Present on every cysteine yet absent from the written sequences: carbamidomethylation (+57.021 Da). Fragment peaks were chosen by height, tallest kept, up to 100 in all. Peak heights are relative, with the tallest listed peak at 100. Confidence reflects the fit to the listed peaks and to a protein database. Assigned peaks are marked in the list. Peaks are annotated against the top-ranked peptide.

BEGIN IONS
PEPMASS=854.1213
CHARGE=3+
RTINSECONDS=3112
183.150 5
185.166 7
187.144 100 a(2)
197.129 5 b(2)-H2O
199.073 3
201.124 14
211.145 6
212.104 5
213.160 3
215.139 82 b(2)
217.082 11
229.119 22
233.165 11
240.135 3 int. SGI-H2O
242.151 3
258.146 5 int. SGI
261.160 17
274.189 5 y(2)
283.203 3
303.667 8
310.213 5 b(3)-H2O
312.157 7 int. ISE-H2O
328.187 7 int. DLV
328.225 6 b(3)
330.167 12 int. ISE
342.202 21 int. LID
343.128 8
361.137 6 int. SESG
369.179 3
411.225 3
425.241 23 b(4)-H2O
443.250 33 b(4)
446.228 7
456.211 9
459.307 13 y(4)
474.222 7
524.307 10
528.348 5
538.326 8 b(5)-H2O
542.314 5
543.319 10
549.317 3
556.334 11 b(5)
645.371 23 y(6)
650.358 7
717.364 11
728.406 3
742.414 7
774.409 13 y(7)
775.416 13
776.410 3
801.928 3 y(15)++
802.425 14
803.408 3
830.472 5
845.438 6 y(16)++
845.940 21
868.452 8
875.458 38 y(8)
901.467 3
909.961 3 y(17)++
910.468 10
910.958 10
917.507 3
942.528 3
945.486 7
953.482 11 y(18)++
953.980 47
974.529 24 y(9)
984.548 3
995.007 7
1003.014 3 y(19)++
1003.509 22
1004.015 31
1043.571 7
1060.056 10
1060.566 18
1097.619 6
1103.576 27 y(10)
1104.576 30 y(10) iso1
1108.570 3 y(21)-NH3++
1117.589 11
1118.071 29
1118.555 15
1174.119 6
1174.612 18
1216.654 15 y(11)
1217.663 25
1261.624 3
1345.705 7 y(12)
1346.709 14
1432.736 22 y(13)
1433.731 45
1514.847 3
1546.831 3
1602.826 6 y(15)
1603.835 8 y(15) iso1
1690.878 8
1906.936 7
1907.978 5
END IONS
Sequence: TLIDLVSESGISELEVTEGEGKVR
Match probability: 0.99
Could also be: none
Modified residues: none; Calculated mass: 2559.3279 Da; Mass error: +5.5 ppm; Bond coverage: 18 of 23; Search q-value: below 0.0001; Observed mass: 2559.342 Da

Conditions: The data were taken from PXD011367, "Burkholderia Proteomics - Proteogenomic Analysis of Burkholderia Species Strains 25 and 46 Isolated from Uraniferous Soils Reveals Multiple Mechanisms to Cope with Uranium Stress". The sample was prepared from Burkholderia sp. H5.7(2011). For digestion, trypsin was used. Instrument = Q Exactive.